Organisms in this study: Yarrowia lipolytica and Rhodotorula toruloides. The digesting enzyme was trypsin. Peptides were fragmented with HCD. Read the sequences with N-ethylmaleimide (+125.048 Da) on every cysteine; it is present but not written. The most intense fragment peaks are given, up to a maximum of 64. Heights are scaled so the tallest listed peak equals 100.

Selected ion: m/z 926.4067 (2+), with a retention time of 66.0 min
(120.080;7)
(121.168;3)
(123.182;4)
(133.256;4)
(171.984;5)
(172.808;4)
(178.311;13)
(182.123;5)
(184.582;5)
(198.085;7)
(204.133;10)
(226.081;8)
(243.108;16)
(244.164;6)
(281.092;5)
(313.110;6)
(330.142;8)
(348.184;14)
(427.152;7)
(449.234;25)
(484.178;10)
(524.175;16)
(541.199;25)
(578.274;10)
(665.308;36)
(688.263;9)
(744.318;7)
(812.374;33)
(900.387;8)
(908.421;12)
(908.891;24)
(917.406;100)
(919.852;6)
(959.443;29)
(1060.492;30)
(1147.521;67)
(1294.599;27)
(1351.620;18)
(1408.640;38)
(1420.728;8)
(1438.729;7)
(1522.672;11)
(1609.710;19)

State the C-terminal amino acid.
K = lysine.

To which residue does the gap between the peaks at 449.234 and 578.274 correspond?
The spacing of 129.040 matches glutamate (E), whose residue mass is 129.043.

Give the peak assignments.
y2 at 204.133; y4 at 348.184; y5 at 449.234; y6 at 578.274; y7 at 665.308; y8 at 812.374; y9 at 959.443; y10 at 1060.492; y11 at 1147.521; y12 at 1294.599; y13 at 1351.620; y14 at 1408.640; y15 at 1522.672; y16 at 1609.710; b2 at 243.108; b3 at 330.142; b2-NH3 at 226.081; b3-NH3 at 313.110; b4-NH3 at 427.152; b5-NH3 at 484.178; b6-NH3 at 541.199; b7-NH3 at 688.263; precursor-H2O^2+ at 917.406; Imm-F at 120.080

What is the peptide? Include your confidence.
QNSNGGFSTFFSETGSGK, 0.99

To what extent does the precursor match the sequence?
The calculated m/z comes out at 926.4108, for an error of -4.5 ppm.

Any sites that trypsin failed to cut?
Count: 0.